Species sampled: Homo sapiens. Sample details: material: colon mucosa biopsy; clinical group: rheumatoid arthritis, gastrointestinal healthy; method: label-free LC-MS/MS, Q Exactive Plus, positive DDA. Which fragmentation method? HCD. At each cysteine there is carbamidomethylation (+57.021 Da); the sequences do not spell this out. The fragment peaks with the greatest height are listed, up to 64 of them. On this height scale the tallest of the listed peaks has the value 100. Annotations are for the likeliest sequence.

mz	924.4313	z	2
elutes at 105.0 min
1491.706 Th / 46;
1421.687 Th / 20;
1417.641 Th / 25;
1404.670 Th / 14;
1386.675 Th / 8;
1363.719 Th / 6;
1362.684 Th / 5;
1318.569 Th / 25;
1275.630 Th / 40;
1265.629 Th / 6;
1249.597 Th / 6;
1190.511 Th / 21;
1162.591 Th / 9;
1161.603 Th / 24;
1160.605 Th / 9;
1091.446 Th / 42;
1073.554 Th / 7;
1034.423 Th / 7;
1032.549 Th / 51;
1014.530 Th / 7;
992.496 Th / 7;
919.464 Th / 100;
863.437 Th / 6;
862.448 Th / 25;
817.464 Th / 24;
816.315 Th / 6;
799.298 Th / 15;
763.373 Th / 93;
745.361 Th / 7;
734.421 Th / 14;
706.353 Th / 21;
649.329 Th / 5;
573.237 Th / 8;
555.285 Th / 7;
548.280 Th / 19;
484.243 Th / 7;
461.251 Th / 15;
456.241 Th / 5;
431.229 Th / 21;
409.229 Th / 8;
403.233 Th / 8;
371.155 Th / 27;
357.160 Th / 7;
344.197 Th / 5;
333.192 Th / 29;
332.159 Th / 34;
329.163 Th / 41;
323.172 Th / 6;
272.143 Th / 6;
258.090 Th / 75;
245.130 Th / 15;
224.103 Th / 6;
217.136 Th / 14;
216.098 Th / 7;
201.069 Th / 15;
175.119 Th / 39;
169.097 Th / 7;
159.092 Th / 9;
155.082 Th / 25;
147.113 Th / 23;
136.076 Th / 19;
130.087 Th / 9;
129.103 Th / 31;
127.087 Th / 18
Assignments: 919.46 (y9); 763.37 (y7); 258.09 (b2); 1032.55 (y10); 1491.71 (y14); 329.16 (a3); 1275.63 (y12); 129.10 (y1-H2O); 333.19 (y2); 862.45 (y8); 1161.60 (y11); 147.11 (y1); 706.35 (y6); 548.28 (y4); 461.25 (y3); 799.30 (b7-NH3); 1404.67 (y13); 159.09 (W immonium); 130.09 (y1-NH3); 573.24 (b5); 1386.68 (y13-H2O); 357.16 (b3); 1014.53 (y10-H2O); 216.10 (int. SQ); 745.36 (y7-H2O); 816.32 (b7); 649.33 (y5)
First choice: PCVSENELGVGGTSQWK - firm, 99%
Modified residues: only the fixed ones | Elemental formula: C78H122N22O28S | Calculated monoisotopic mass: 1846.8520 Da | Bonds covered: 15 of 16 | Source protein: Protein transport protein Sec23B (SEC23B, Q15437) | Taxon: Homo sapiens | Order not fixed by the main ion series: P1-C2